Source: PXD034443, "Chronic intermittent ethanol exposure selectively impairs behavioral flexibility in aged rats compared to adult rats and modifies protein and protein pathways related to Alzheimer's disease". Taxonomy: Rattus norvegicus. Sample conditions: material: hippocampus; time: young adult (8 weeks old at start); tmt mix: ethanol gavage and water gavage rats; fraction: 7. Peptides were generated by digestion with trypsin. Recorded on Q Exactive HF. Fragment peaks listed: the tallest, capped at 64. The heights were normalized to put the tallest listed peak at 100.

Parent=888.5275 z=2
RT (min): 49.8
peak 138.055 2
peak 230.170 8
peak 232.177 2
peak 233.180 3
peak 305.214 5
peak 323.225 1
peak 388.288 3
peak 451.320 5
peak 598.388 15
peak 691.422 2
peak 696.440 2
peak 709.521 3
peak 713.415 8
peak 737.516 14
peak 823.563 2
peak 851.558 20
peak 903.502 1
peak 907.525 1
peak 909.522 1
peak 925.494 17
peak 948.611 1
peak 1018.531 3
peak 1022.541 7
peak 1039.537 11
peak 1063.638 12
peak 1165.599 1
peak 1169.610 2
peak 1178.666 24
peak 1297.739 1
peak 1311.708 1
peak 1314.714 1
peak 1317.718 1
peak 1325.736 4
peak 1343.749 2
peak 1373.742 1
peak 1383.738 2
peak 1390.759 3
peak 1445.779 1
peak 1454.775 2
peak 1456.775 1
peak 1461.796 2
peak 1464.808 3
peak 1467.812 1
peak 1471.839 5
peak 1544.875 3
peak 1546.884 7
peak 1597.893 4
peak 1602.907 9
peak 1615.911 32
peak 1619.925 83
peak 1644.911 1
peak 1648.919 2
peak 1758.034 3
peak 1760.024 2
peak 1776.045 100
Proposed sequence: (+304.21)-K(+304.21)NPDDFK(+304.21)
Estimated confidence: 99%
Also possible: none
Backbone bonds with an ion: 6 of 6
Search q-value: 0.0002
Precursor neutral mass: 1775.040 Da
Order taken from the database: none
Peak assignments: parent 1776.045 | b5 1178.666 | b2 851.558 | y5 925.494 | y2 598.388 | b1 737.516 | b4 1063.638 | y6 1039.537 | y3 713.415 | y1 451.320 | cleaved tag 305.214 | b6 1325.736 | a1 709.521 | a2 823.563 | a6 1297.739 | b3 948.611